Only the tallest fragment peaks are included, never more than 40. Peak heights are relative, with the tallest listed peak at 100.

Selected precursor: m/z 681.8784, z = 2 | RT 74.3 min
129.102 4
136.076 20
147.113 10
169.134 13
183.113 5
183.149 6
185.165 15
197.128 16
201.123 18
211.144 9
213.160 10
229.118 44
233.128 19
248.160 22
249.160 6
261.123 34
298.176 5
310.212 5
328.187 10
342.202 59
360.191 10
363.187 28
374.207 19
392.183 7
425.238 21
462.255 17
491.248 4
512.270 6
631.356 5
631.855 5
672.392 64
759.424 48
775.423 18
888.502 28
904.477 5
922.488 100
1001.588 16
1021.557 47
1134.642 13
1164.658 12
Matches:
1. LDIVYSPLVDTK, 0.99
Calculated mass: 1361.7442 Da | Explained intensity: 73% | Cleavages seen: 9 of 11 | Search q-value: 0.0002 | Taxon: Candidatus Thiodictyon
Peak labels:
147.113: y1
248.160: y2
363.187: y3
462.255: y4
672.392: y6
759.424: y7
922.488: y8
1021.557: y9
1134.642: y10
229.118: b2
342.202: b3
129.102: y1-H2O
328.187: y6-NH3++
904.477: y8-H2O
201.123: a2
183.149: internal PL-CO
185.165: internal IV-CO
211.144: internal PL
213.160: internal IV
298.176: internal SPL
310.212: internal PLV
425.238: internal PLVD
491.248: internal DIVY
136.076: imm. Y
Likely co-fragmented peptide: VPYLLADETIVK, charge 2, m/z 680.89; its peaks: b2 197.128, b3 360.191, y7 775.423, y8 888.502, y9 1001.588, y10 1164.658

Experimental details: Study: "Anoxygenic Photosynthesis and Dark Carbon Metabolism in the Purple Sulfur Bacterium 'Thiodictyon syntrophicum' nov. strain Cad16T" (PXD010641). The sample was prepared from Candidatus Thiodictyon syntrophicum str. Cad16. Sample conditions: strain: Cad16T; genome: GCA_002813775.1; material: cells from in situ dialysis bag culture; medium: autotrophic Pfennig's medium II; setting: Lake Cadagno chemocline, in situ. Protein cleavage by trypsin. These are HCD spectra acquired on Q Exactive.